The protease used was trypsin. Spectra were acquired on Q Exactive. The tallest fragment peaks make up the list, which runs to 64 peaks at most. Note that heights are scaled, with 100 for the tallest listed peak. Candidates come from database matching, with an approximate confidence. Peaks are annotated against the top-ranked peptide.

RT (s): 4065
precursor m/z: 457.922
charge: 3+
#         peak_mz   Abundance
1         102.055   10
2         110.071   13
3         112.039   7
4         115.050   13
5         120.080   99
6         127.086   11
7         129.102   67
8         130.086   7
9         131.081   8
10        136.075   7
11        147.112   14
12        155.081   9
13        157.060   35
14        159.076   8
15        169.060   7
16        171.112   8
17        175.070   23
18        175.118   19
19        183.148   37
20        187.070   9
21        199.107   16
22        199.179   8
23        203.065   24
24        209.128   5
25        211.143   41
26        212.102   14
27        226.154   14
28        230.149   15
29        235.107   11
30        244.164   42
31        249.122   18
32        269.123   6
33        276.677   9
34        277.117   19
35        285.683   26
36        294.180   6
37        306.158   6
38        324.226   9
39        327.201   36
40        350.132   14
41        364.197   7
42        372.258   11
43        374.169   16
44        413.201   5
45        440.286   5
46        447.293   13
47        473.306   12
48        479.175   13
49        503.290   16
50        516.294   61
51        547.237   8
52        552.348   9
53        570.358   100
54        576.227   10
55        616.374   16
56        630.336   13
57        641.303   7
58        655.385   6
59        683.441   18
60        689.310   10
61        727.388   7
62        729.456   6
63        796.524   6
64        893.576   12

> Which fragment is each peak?
y1 +K = 147.112, y2 +P = 244.164, y3 +K = 372.258, y4 +T = 473.306, y5 +P = 570.358, y5++ = 285.683, y6 +L = 683.441, y7 +L = 796.524, y8 +P = 893.576, y8++ = 447.293, b2 +SD = 203.065, b3 +F = 350.132, b4 +E = 479.175, b5 +P = 576.227, b6 +L = 689.310, y1-H2O = 129.102, y1-NH3 = 130.086, y2-H2O = 226.154, y5-H2O = 552.348, y5-H2O++ = 276.677, a2 = 175.070, internal PT-CO = 171.112, internal PL-CO = 183.148, internal PT = 199.107, internal PL = 211.143, internal TK = 230.149, internal FE-CO = 249.122, internal FE = 277.117, internal PLL = 324.226, internal PTK = 327.201, internal FEP = 374.169, internal LPTK = 440.286, imm. E = 102.055, imm. F = 120.080

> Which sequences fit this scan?
SDFEPLLPTKPK
Confidence in the match: high, 99%
Not ruled out: nothing close

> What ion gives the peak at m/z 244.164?
That peak, m/z 244.164, is y2: the last 2 residues (PK), charge 1+.

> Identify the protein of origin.
Osteoclast-stimulating factor 1 (CD2AP, A0A671TZT2), residues 450 to 461.

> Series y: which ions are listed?
y1, y2, y3, y4, y5, y6, y7 and y8.